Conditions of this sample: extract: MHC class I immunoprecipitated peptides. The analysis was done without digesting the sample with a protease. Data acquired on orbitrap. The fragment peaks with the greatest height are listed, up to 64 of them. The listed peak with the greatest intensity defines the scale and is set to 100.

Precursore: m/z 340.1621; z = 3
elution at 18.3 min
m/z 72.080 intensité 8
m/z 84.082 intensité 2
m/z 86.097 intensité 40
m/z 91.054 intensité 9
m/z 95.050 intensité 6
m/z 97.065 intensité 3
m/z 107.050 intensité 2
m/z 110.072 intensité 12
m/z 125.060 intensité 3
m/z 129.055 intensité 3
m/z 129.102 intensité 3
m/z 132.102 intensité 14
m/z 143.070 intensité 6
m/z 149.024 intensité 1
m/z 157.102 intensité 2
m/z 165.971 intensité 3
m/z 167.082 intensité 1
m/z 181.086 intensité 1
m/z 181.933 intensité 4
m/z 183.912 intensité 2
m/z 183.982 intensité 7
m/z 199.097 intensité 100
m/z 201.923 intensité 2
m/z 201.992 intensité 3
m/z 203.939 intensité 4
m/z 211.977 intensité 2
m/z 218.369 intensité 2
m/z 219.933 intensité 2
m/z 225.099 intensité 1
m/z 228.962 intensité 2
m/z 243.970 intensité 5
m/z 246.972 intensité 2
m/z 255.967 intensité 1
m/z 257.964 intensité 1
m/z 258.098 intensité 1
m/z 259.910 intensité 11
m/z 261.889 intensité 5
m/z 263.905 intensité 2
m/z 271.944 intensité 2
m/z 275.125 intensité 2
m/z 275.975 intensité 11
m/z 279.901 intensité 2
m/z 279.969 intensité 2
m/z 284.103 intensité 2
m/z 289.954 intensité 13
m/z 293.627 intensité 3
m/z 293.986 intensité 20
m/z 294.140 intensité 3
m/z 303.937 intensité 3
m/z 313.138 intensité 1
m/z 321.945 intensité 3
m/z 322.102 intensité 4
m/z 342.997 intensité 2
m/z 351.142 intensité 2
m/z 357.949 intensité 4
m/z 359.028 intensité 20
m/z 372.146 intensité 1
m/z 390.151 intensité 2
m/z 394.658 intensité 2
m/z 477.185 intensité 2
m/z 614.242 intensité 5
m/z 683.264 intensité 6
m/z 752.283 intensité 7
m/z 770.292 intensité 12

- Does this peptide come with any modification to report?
  No, none to report.

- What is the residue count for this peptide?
  A total of 9 residues.

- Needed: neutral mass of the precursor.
  Mass (neutral) 1017.464 Da, computed as (m/z − 1.00728) × 3.

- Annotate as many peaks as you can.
  132.10 = y_1; 275.13 = b_2; 390.15 = b_3; 477.19 = b_4; 614.24 = b_5; 351.14 = b_6++; 394.66 = b_7++; 372.15 = b_3-H2O; 683.26 = b_6-H2O; 770.29 = b_7-H2O; 72.08 = imm(V); 86.10 = imm(L/I); 110.07 = imm(H)

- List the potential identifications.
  {"HHDSHSSVI": "99%"}